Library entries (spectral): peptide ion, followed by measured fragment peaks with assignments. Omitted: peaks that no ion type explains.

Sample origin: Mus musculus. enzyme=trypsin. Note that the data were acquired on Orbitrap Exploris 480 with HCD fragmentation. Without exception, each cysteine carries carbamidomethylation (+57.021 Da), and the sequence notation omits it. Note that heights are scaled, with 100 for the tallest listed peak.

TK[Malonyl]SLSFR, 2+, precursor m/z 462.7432
120.081;9 imm. F
158.093;3 y1-17
175.120;11 y1
305.163;3 y2-17
316.150;2 b2
322.189;2 y2
392.193;5 y3-17
409.218;12 y3
522.305;13 y4
591.328;4 y5-18
609.337;100 y5
Probability correct: 0.99

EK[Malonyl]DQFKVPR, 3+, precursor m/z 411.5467
120.081;77 imm. F
175.119;47 y1
241.658;7 y4-17^2
250.173;7 y4^2
255.144;13 y2-17
272.172;100 y2
323.706;13 y5^2
371.242;85 y3
379.225;27 y6-17^2
436.739;9 y7-17^2
445.249;62 y7^2
499.336;54 y4
646.404;54 y5
774.467;5 y6
889.498;6 y7
Probability correct: 0.99